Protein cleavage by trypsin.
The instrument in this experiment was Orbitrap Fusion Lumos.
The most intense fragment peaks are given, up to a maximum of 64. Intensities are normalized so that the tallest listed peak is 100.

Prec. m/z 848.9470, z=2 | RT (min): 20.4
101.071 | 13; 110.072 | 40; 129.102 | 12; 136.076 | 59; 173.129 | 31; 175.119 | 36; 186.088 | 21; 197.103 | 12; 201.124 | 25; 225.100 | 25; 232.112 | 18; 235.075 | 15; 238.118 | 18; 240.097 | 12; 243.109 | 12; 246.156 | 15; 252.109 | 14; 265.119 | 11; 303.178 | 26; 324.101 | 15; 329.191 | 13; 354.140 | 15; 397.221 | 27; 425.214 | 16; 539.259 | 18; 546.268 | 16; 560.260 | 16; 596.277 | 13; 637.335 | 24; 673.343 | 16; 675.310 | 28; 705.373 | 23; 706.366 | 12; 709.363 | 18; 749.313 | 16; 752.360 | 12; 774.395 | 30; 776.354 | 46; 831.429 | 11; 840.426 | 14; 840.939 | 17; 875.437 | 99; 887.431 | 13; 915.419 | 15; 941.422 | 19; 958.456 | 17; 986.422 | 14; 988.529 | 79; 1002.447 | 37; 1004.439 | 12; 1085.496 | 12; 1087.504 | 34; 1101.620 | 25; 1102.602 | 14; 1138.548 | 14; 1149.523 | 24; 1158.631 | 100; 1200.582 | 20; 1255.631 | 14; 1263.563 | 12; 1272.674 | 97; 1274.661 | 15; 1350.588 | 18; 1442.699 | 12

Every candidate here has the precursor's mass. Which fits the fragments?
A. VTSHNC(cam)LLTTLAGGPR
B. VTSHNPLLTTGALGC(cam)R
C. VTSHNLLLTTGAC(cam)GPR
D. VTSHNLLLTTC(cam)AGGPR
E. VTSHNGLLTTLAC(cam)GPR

E: VTSHNGLLTTLAC(cam)GPR. Matches (b and y ions) = 8 for A, 7 for B, 9 for C, 8 for D and 16 for E.

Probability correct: 0.99
Peak assignments:
* 1158.631 = y_11+
* 875.437 = y_8+
* 1272.674 = y_12+
* 988.529 = y_9+
* 110.072 = imm(H)
* 175.119 = y_1+
* 173.129 = a_2+
* 774.395 = y_7+
* 397.221 = a_4+
* 225.100 = int(SH)
* 201.124 = b_2+
* 1101.620 = y_10+
* 705.373 = y_13++
* 539.259 = b_5+
* 709.363 = b_7+
* 673.343 = y_6+
* 425.214 = b_4+
* 560.260 = y_5+
* 840.426 = precursor-NH3++
* 1255.631 = y_12-NH3+
* 252.109 = int(HN)
* 596.277 = b_6+
* 329.191 = y_3+
* 197.103 = int(SH-CO)
Probable second peptide in the scan: TVM(ox)SNFSYDYVEAR/2 at m/z 849.38, with y_2+ 246.156, y_5+ 637.335, y_6+ 752.360, y_7+ 915.419, y_8+ 1002.447, y_9+ 1149.523, y_10+ 1263.563